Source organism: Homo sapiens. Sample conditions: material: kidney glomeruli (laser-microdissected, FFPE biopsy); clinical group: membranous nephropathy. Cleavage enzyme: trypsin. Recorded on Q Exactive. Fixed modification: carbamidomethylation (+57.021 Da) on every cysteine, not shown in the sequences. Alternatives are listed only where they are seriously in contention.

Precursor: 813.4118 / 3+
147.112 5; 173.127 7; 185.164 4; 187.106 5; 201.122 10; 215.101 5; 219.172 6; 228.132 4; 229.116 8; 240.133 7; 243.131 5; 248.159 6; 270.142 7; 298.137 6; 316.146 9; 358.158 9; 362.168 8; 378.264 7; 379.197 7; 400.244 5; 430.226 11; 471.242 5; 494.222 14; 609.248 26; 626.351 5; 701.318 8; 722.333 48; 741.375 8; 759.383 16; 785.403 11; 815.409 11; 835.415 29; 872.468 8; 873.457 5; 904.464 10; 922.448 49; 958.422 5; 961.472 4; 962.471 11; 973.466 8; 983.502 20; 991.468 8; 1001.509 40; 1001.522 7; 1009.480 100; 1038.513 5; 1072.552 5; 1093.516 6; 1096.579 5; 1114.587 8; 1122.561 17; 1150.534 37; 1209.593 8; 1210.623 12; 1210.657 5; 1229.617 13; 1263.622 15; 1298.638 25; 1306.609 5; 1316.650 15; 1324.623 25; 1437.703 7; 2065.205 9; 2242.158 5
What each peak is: y_1 +K = 147.112 | y_2 +T = 248.159 | y_3 +M = 379.197 | y_4 +D = 494.222 | y_5 +D = 609.248 | y_6 +L = 722.333 | y_7 +L = 835.415 | y_8 +S = 922.448 | y_9 +S = 1009.480 | y_10 +L = 1122.561 | y_11 +S = 1209.593 | y_12 +D = 1324.623 | y_13 +I = 1437.703 | b_7 = 759.383 | b_8 +L = 872.468 | b_9 +E = 1001.509 | b_10 +I = 1114.587 | b_11 +D = 1229.617 | b_12 +S = 1316.650 | y_3-NH3 = 362.168 | y_9-H2O = 991.468 | y_12-H2O = 1306.609 | b_2-H2O = 240.133 | b_6-H2O = 626.351 | b_7-H2O = 741.375 | b_9-H2O = 983.502 | b_10-H2O = 1096.579 | b_12-H2O = 1298.638 | int. SI-CO = 173.127 | int. VS = 187.106 | int. SI = 201.122 | int. ID = 229.116 | int. LE = 243.131 | int. SID-H2O = 298.137 | int. SID = 316.146 | int. DLE = 358.158 | int. IDLE = 471.242
Shortlist:
* EKVSSIDLEIDSLSSLLDDMTK	99%
PTMs: none; Elemental formula: C103H176N24O41S; Precursor mass error: -0.4 ppm; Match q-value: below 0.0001; Order taken from the database: E1-D7